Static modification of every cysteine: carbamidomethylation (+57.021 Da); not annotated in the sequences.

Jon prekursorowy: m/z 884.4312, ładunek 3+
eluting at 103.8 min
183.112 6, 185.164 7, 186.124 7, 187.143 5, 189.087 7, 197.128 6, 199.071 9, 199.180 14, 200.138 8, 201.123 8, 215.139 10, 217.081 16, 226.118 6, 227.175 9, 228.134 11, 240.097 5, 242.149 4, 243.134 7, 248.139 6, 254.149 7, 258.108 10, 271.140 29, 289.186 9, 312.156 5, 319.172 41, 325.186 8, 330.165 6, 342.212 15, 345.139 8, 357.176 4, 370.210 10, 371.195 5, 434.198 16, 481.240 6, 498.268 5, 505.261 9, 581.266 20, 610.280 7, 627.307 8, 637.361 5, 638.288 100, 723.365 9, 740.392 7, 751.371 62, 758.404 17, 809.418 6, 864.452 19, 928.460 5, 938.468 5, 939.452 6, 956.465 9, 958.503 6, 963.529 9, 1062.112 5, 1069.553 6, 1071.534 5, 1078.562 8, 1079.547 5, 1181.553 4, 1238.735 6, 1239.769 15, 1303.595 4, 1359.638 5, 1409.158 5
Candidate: TLCPGVTDAAKACN[Deamidated]LDVILGFDGSR
Confidence: probable, 85%
Mods: deamidation on N14
Chemical formula: C112H183N31O39S2
Theoretical neutral mass: 2650.2731 Da
Error: -0.5 ppm
Fragment matches: y3 at 319.172, y4 at 434.198, y5 at 581.266, y6 at 638.288, y7 at 751.371, y8 at 864.452, y9 at 963.529, b2 at 215.139, b2-H2O at 197.128, a2 at 187.143, int VT-H2O at 183.112, int TD-CO at 189.087, int TD-H2O at 199.071, int IL-CO at 199.180, int AK at 200.138, int VT at 201.123, int TD at 217.081, int IL at 227.175, int PGV at 254.149, int DAA at 258.108, int AAKA at 342.212

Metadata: Source species: Homo sapiens. Conditions of this sample: material: lung tissue; clinical group: adjacent non-malignant lung tissue; method: nanoLC-MS/MS, Q Exactive Plus, data-dependent, label-free. MS2 fragmentation method: HCD.